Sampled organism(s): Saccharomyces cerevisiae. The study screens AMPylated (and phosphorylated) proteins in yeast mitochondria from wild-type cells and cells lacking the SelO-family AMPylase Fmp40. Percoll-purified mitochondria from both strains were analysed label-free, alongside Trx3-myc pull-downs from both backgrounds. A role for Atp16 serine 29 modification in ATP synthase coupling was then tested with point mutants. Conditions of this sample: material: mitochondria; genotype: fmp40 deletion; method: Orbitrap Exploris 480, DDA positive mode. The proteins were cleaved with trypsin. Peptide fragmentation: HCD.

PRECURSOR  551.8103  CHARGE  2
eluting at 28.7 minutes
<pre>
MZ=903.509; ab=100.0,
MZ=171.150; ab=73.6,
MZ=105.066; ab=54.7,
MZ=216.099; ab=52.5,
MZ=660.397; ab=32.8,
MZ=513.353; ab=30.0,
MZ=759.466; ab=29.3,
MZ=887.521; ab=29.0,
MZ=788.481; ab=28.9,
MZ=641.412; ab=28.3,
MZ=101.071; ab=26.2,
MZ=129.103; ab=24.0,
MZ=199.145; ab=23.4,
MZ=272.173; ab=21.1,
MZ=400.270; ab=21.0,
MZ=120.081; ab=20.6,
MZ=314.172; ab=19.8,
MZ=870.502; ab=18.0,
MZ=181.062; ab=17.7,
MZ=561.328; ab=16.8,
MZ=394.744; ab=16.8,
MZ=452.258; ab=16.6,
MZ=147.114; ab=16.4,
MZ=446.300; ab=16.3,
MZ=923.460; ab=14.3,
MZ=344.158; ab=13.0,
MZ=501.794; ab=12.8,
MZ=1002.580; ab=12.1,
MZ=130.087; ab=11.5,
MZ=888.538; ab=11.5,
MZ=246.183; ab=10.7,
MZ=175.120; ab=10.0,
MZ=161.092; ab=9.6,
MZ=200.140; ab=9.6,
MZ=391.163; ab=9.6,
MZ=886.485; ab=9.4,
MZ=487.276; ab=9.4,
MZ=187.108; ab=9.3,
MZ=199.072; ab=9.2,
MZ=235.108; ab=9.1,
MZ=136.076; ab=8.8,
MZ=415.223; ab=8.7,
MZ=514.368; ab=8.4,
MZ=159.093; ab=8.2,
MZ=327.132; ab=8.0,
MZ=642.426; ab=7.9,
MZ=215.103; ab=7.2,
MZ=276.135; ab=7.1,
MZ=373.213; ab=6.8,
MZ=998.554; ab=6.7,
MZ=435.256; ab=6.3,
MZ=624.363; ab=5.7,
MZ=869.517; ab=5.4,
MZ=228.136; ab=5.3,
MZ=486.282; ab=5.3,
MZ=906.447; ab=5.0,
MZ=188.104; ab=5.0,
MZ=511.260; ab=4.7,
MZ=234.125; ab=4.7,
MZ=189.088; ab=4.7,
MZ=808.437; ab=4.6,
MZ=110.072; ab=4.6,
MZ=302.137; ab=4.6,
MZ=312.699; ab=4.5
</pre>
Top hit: SQQVVDSLVK
Match probability: 99%
Error: +2.8 ppm | Matched intensity: 35% | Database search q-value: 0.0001 | Precursor neutral mass: 1101.606 Da | Order not shown by the fragments: S1-Q2, S7-L8
Peak assignments:
<pre>
MZ=903.509; ab=100.0; ann=unassigned,
MZ=171.150; ab=73.6; ann=unassigned,
MZ=105.066; ab=54.7; ann=unassigned,
MZ=216.099; ab=52.5; ann=b2,
MZ=660.397; ab=32.8; ann=y6,
MZ=513.353; ab=30.0; ann=unassigned,
MZ=759.466; ab=29.3; ann=y7,
MZ=887.521; ab=29.0; ann=y8,
MZ=788.481; ab=28.9; ann=unassigned,
MZ=641.412; ab=28.3; ann=unassigned,
MZ=101.071; ab=26.2; ann=immonium Q,
MZ=129.103; ab=24.0; ann=y1-H2O,
MZ=199.145; ab=23.4; ann=unassigned,
MZ=272.173; ab=21.1; ann=unassigned,
MZ=400.270; ab=21.0; ann=unassigned,
MZ=120.081; ab=20.6; ann=unassigned,
MZ=314.172; ab=19.8; ann=internal VVD,
MZ=870.502; ab=18.0; ann=y8-NH3,
MZ=181.062; ab=17.7; ann=unassigned,
MZ=561.328; ab=16.8; ann=y5,
MZ=394.744; ab=16.8; ann=unassigned,
MZ=452.258; ab=16.6; ann=unassigned,
MZ=147.114; ab=16.4; ann=y1,
MZ=446.300; ab=16.3; ann=y4,
MZ=923.460; ab=14.3; ann=unassigned,
MZ=344.158; ab=13.0; ann=b3,
MZ=501.794; ab=12.8; ann=unassigned,
MZ=1002.580; ab=12.1; ann=unassigned,
MZ=130.087; ab=11.5; ann=y1-NH3,
MZ=888.538; ab=11.5; ann=unassigned,
MZ=246.183; ab=10.7; ann=y2,
MZ=175.120; ab=10.0; ann=unassigned,
MZ=161.092; ab=9.6; ann=unassigned,
MZ=200.140; ab=9.6; ann=unassigned,
MZ=391.163; ab=9.6; ann=unassigned,
MZ=886.485; ab=9.4; ann=unassigned,
MZ=487.276; ab=9.4; ann=unassigned,
MZ=187.108; ab=9.3; ann=unassigned,
MZ=199.072; ab=9.2; ann=b2-NH3,
MZ=235.108; ab=9.1; ann=unassigned,
MZ=136.076; ab=8.8; ann=unassigned,
MZ=415.223; ab=8.7; ann=internal VDSL,
MZ=514.368; ab=8.4; ann=unassigned,
MZ=159.093; ab=8.2; ann=unassigned,
MZ=327.132; ab=8.0; ann=b3-NH3,
MZ=642.426; ab=7.9; ann=unassigned,
MZ=215.103; ab=7.2; ann=unassigned,
MZ=276.135; ab=7.1; ann=unassigned,
MZ=373.213; ab=6.8; ann=unassigned,
MZ=998.554; ab=6.7; ann=y9-NH3,
MZ=435.256; ab=6.3; ann=y8-H2O^2+,
MZ=624.363; ab=5.7; ann=unassigned,
MZ=869.517; ab=5.4; ann=y8-H2O,
MZ=228.136; ab=5.3; ann=unassigned,
MZ=486.282; ab=5.3; ann=unassigned,
MZ=906.447; ab=5.0; ann=unassigned,
MZ=188.104; ab=5.0; ann=a2,
MZ=511.260; ab=4.7; ann=unassigned,
MZ=234.125; ab=4.7; ann=unassigned,
MZ=189.088; ab=4.7; ann=unassigned,
MZ=808.437; ab=4.6; ann=unassigned,
MZ=110.072; ab=4.6; ann=unassigned,
MZ=302.137; ab=4.6; ann=internal VDS,
MZ=312.699; ab=4.5; ann=unassigned
</pre>